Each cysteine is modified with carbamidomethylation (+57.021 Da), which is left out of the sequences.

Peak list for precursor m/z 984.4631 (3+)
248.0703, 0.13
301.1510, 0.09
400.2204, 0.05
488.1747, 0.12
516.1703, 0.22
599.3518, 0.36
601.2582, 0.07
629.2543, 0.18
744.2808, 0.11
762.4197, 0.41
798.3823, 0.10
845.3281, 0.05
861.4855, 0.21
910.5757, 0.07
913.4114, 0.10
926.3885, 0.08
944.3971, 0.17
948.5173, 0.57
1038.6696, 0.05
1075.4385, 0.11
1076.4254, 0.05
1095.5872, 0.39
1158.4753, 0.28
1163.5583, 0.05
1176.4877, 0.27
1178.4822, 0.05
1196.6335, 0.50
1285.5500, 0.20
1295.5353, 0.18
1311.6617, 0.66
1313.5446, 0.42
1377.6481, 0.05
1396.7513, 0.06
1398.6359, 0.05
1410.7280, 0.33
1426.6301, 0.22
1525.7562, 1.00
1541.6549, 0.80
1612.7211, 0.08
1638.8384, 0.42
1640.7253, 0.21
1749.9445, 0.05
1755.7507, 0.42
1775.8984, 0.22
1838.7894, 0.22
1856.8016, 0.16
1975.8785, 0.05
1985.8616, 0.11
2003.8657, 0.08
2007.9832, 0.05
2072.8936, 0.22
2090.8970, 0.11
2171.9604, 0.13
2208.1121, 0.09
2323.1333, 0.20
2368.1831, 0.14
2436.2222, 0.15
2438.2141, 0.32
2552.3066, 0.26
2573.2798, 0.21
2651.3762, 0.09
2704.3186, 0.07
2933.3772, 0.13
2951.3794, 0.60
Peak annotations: 248.0703 is b2 | 488.1747 is a4 | 516.1703 is b4 | 599.3518 is y5 | 601.2582 is a5 | 629.2543 is b5 | 744.2808 is b6 | 762.4197 is y6 | 845.3281 is b7 | 861.4855 is y7 | 926.3885 is b8-H2O | 944.3971 is b8 | 948.5173 is y8 | 1075.4385 is b9 | 1095.5872 is y9 | 1158.4753 is b10-H2O | 1176.4877 is b10 | 1196.6335 is y10 | 1285.5500 is a11 | 1295.5353 is b11-H2O | 1311.6617 is y11 | 1313.5446 is b11 | 1398.6359 is a12 | 1410.7280 is y12 | 1426.6301 is b12 | 1525.7562 is y13 | 1541.6549 is b13 | 1612.7211 is a14 | 1638.8384 is y14 | 1640.7253 is b14 | 1755.7507 is b15 | 1775.8984 is y15 | 1838.7894 is b16-H2O | 1856.8016 is b16 | 1975.8785 is a17 | 1985.8616 is b17-H2O | 2003.8657 is b17 | 2007.9832 is y17 | 2072.8936 is b18-H2O | 2090.8970 is b18 | 2171.9604 is b19-H2O | 2208.1121 is y19 | 2323.1333 is y20 | 2436.2222 is y21 | 2573.2798 is y22 | 2704.3186 is y23 | 2951.3794 is p
Best hit: SCMHLDTVMTHIDVDTFSVYPEVVR (confidence 0.99)
Precursor error: +0.4 ppm
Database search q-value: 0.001

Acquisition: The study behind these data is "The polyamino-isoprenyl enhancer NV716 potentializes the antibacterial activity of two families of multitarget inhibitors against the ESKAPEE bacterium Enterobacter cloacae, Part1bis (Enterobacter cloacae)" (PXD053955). The sample comes from Enterobacter cloacae. Conditions of this sample: strain: ATCC 23355; material: cell lysate; extract: streptavidin enrichment of click-labelled proteins. The digesting enzyme was trypsin. The mass spectrometer was Q Exactive Plus. Peaks come from MaxQuant's processed lists, in which most multiply charged fragments are given as 1+.